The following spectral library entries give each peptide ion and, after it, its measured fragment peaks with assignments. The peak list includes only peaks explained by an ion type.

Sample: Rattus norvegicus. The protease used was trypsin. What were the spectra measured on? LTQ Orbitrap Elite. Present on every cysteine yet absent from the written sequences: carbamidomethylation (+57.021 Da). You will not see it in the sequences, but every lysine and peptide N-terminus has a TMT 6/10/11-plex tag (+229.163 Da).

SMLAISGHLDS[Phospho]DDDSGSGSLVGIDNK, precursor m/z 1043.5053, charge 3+
110.071 662 Imm-H
230.170 741 intact tag
317.203 73 b1
376.276 370 y1
448.243 129 b2
490.319 614 y2
513.785 252 b8²⁺
561.326 227 b3
570.329 75 b9²⁺
605.346 399 y3
627.840 261 b10²⁺
632.365 497 b4
718.431 141 y4
719.864 107 b12-H3PO4²⁺
745.449 330 b5
775.452 999 y5
777.377 155 b13-H3PO4²⁺
832.480 175 b6
834.891 175 b14-H3PO4²⁺
871.493 73 b7-H2O
874.521 357 y6
878.408 75 b15-H3PO4²⁺
889.502 470 b7
987.612 142 y7
998.565 107 a8
1010.846 77 precursor-H3PO4³⁺
1022.460 117 b19-H3PO4²⁺
1026.565 185 b8
1074.635 105 y8
1131.665 125 y9
1177.534 79 b21²⁺
1218.699 74 y10
1275.709 124 y11
1362.742 90 y12
Match probability: 99%

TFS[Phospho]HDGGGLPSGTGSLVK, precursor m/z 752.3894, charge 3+
110.071 244 Imm-H
120.081 264 Imm-F
157.097 99 internal PS-CO
185.092 133 internal PS
224.103 64 internal PSG-H2O
230.170 552 intact tag
242.113 64 internal PSG
331.218 59 b1
342.687 59 b4-H3PO4²⁺
376.276 651 y1
400.201 178 b5-H3PO4²⁺
428.711 125 b6-H3PO4²⁺
457.221 289 b7-H3PO4²⁺
475.344 386 y2
485.733 999 b8-H3PO4²⁺
534.721 234 b8²⁺
537.821 93 y9²⁺
542.274 112 b9-H3PO4²⁺
547.308 87 b3-H3PO4
588.428 140 y3
675.460 154 y4
732.483 260 y5
799.394 59 b5-H3PO4
833.528 91 y6
890.551 169 y7
970.458 170 b8-H3PO4
977.581 178 y8
1074.636 329 y9
1083.542 146 b9-H3PO4
Match probability: 95%

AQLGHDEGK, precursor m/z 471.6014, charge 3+
110.071 999 Imm-H
167.093 96 internal GH-CO
195.088 41 internal GH
230.170 333 intact tag
253.093 90 internal HD
273.212 39 a1
301.208 125 b1
310.113 29 internal GHD
368.718 50 b5²⁺
376.276 88 y1
401.271 52 a2
407.717 77 y5²⁺
426.232 124 b6²⁺
429.266 410 b2
433.297 262 y2
465.598 42 precursor-H2O³⁺
514.354 92 a3
542.350 170 b3
544.328 50 y3-H2O
562.341 255 y3
599.372 630 b4
677.367 372 y4
871.453 31 y6
Match probability: 99%